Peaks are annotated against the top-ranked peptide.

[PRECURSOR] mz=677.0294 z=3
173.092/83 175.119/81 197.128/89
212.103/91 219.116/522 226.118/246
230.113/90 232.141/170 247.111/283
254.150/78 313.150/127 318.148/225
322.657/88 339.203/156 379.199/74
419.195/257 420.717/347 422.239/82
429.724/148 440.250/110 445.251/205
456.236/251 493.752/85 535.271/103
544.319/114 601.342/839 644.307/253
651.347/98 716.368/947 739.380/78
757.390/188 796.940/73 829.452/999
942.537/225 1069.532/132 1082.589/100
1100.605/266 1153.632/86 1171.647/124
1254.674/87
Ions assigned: {"y1": 175.12, "y2": 232.14, "y4": 445.25, "y5": 544.32, "y6": 601.34, "y7": 716.37, "y8": 829.45, "y9": 942.54, "y11": 1100.61, "y12": 1171.65, "b2": 247.11, "b3": 318.15, "b4": 419.20, "b6": 644.31, "b7": 757.39, "y11-18": 1082.59, "y12-18": 1153.63, "y13-18": 1254.67, "y16-18^2": 796.94, "b3-64": 254.15, "b7-18": 739.38, "b11-18": 1069.53, "a2": 219.12, "int. AT": 173.09, "int. TAG-18": 212.10, "int. PQ": 226.12, "int. TAG": 230.11, "int. PQI": 339.20, "int. TPQI": 440.25}
Rank 1: M(ox)VATPQITAGTILDGVNVGR (near certain)
PTMs: oxidation on M1; Formula: C86H149N25O29S; Calculated monoisotopic mass: 2028.0674 Da; Intensity explained: 83%; Cleavages seen: 15 of 19; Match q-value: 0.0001; Source protein: Supervillin (Svil, Q8K4L3); Location: 1671-1690; Taxon: Mus musculus; Neutral mass: 2028.066 Da

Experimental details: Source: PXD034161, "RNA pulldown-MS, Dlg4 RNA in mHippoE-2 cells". The sample material stems from Mus musculus. Biotinylated synthetic RNA baits (A or m6A) on streptavidin-agarose incubated with mHippoE-2 cell lysate, washed at least five times, eluted with free biotin; LC-MS/MS on Q Exactive HF. Recorded for this sample: strain: mHippoE-2; material: hippocampal cell line lysate; extract: RNA pulldown, streptavidin-agarose, biotin elution. Protein digestion was performed with trypsin. The instrument in this experiment was Q Exactive HF.